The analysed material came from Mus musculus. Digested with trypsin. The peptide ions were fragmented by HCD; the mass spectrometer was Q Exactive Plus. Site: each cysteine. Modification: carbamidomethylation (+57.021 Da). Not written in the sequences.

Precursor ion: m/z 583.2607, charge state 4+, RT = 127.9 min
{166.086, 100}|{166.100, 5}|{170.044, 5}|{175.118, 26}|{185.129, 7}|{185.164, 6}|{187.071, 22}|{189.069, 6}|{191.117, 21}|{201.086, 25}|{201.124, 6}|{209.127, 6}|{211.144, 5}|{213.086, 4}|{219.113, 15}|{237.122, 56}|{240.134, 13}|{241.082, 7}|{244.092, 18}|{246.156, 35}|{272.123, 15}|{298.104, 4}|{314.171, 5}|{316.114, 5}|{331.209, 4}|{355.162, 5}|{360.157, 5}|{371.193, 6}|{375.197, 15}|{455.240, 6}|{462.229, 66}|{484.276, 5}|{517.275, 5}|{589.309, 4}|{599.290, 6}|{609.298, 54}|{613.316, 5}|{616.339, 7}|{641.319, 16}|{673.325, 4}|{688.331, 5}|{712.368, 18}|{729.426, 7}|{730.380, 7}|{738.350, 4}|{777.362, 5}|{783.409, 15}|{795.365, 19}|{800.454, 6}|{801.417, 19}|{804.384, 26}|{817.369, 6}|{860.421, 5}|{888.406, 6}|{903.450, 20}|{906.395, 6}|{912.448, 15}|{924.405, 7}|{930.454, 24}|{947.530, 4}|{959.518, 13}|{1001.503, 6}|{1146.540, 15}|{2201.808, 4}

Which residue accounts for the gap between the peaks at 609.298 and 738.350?
A gap of 129.052 fits glutamate (E), residue mass 129.043.

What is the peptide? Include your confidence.
AFVHWYVGEGMEEGEFSEAR
Confidence: 0.99

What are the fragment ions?
175.118,y1
191.117,a2
219.113,b2
244.092,int GEG
246.156,y2
298.104,int EEG-H2O
316.114,int EEG
375.197,y3
455.240,b4
462.229,y4
609.298,y5
641.319,b5
738.350,y6
777.362,y7-H2O
795.365,y7
804.384,b6
903.450,b7
906.395,y8-H2O
924.405,y8
1146.540,b10